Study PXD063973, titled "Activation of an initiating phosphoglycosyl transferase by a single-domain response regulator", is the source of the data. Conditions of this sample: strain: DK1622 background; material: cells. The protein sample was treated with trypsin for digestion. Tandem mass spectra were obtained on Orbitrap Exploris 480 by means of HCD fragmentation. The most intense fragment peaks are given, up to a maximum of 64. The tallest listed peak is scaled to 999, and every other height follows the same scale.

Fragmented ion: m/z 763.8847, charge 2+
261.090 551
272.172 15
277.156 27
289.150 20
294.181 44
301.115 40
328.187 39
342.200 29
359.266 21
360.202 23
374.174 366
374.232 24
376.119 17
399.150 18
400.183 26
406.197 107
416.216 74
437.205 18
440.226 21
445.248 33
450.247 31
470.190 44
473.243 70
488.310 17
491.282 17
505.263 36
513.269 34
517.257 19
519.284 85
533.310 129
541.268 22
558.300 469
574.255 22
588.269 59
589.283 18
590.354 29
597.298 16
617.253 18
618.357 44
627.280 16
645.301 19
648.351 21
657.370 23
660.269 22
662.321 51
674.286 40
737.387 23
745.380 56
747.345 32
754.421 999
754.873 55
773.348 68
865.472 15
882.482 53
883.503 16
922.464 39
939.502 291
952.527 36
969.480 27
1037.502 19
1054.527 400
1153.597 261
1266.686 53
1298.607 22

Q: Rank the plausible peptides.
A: MEIVDGQPVPTGQR (secure)

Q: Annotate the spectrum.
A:
- y7+, 754.42
- b2+, 261.09
- y5+, 558.30
- y10+, 1054.53
- b3+, 374.17
- y9+, 939.50
- y11+, 1153.60
- b4+, 473.24
- b7+, 773.35
- b5+, 588.27
- precursor-H2O++, 754.87
- y8+, 882.48
- y12+, 1266.69
- internal-PVP, 294.18
- internal-DGQ, 301.12
- internal-IVD, 328.19
- a4+, 445.25
- internal-EIV, 342.20
- b9+, 969.48
- internal-VDGQ, 400.18
- y7-NH3+, 737.39
- y6+, 657.37
- y3+, 360.20
- y5-NH3+, 541.27
- y10-NH3+, 1037.50
- b6-H2O+, 627.28